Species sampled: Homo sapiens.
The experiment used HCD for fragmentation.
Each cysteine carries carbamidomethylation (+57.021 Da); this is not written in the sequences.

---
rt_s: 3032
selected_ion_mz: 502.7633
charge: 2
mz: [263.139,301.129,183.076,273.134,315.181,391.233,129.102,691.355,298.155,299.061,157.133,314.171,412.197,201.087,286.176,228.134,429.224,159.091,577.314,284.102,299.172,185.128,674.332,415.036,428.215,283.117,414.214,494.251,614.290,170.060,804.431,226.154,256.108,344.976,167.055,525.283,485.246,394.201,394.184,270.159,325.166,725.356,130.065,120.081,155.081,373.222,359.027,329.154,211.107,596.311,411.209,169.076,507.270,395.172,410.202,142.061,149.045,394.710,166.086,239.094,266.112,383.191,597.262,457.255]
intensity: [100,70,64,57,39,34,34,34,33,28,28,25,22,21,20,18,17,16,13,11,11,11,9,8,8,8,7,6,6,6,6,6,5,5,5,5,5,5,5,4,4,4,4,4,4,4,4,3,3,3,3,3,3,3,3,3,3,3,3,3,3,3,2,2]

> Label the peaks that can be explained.
y1 +F 166.086; y2 +P 263.139; y3 +K 391.233; y4 +W 577.314; y5 +N 691.355; y6 +L 804.431; b2 +(+42.01)-SA 201.087; b3 +L 314.171; b4 +N 428.215; b5 +W 614.290; y3-18 373.222; y5-17 674.332; b2-18 183.076; b4-18 410.202; b5-17 597.262; b6-17 725.356; a3 286.176; prec-17^2 494.251; int. AL-28 157.133; int. AL 185.128; int. KP 226.154; int. LN 228.134; int. NW-28 273.134; int. ALN 299.172; int. NW 301.129; int. WK 315.181; int. LNW 414.214; int. NWK 429.224; Imm-F 120.081; Imm-W 159.091

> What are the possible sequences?
(+42.01)-SALNWKPF (0.99)

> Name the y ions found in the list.
y1, y2, y3, y4, y5 and y6.

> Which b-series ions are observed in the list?
b2, b3, b4 and b5.